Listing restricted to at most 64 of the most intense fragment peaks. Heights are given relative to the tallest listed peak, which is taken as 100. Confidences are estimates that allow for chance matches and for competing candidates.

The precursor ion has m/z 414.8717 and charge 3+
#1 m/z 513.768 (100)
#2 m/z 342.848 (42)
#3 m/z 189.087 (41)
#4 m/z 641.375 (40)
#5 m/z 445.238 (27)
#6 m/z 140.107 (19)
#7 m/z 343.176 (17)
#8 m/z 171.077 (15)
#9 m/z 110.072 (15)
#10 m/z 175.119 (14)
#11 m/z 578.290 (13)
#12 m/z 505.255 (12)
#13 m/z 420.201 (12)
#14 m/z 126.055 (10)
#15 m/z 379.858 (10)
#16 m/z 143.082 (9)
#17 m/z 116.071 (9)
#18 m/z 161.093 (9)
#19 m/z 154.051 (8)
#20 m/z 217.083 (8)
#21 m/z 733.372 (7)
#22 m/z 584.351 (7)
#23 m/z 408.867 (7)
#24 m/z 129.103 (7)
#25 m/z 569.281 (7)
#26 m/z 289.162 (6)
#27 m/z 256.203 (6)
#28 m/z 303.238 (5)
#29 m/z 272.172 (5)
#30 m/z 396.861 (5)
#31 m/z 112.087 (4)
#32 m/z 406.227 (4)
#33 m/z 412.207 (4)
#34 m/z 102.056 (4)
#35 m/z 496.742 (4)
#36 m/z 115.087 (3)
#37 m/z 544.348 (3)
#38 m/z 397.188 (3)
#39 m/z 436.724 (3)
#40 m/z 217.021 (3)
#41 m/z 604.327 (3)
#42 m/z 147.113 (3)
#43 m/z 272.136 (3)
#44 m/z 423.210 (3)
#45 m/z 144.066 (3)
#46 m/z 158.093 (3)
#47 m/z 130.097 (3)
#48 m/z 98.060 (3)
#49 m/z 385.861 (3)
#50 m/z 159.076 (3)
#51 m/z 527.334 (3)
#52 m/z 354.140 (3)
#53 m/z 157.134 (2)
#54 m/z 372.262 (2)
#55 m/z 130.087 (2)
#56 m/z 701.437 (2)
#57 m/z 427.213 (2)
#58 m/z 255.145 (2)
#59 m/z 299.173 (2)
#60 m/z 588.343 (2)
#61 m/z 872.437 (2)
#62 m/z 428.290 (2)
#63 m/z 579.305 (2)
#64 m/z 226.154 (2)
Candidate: SEHREK(prop)MNR - 0.90
Modifications: propionylation on K6
Precursor error: -0.2 ppm
Intensity explained: 59%
Backbone bonds with an ion: 8 of 8
From protein: Dihydrolipoyllysine-residue succinyltransferase component of 2-oxoglutarate dehydrogenase complex, mitochondrial (DLST, P36957)
Organism: Homo sapiens
Peak annotations:
imm(E): 102.056
imm(H): 110.072
imm(R-NH3): 112.087
y_1-NH3: 158.093
y_1: 175.119
a_2: 189.087
b_2: 217.083
y_2-NH3: 272.136
y_2: 289.162
y_7^3: 342.848
b_3: 354.140
y_8^3: 385.861
precursor-H2O^3: 408.867
b_6^2: 412.207
y_3: 420.201
internal-EHR: 423.210
y_6-NH3^2: 436.724
y_6^2: 445.238
y_7-NH3^2: 505.255
y_7^2: 513.768
y_8-H2O^2: 569.281
y_8^2: 578.290
y_4: 604.327
y_5: 733.372
y_6-NH3: 872.437

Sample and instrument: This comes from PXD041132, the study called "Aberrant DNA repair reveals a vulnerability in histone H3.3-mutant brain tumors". The specimen is from Homo sapiens. Sample details: strain: U2OS; material: cells (histone gel bands from total extract). Proteolytic enzyme: trypsin. Instrument and fragmentation method: Q Exactive HF, HCD.